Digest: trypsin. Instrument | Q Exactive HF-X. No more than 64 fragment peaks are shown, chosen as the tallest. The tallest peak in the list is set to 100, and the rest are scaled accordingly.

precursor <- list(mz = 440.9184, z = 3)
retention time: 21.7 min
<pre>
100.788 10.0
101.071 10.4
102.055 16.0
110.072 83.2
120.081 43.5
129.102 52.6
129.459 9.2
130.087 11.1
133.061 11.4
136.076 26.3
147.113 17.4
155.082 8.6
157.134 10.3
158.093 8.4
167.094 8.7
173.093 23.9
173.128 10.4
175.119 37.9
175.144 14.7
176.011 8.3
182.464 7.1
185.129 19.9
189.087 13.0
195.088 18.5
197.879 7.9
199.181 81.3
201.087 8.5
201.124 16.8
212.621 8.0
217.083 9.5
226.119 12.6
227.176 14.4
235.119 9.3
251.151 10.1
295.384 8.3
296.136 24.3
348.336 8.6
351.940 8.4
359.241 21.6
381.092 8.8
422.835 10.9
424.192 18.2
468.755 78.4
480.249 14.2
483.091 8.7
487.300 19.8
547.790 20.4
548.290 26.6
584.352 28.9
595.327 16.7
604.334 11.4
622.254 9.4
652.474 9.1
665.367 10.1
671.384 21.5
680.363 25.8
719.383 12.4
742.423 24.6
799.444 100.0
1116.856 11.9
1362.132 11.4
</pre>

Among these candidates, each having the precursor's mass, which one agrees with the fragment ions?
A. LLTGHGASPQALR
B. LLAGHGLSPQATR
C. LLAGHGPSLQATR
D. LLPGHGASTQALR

Best fit: A

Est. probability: 0.99
Annotation:
799.444	y8
110.072	immonium H
199.181	a2
468.755	y9²⁺
175.119	y1
584.352	y5
548.290	y11²⁺ M+1
742.423	y7
296.136	internal TGH
359.241	y3
671.384	y6
547.790	y11²⁺
185.129	internal AL
487.300	y4
195.088	internal GH
595.327	y12-H2O²⁺
227.176	b2
226.119	internal PQ
719.383	b8-H2O
604.334	y12²⁺
101.071	immonium Q
157.134	internal AL-CO
167.094	internal GH-CO
158.093	y1-NH3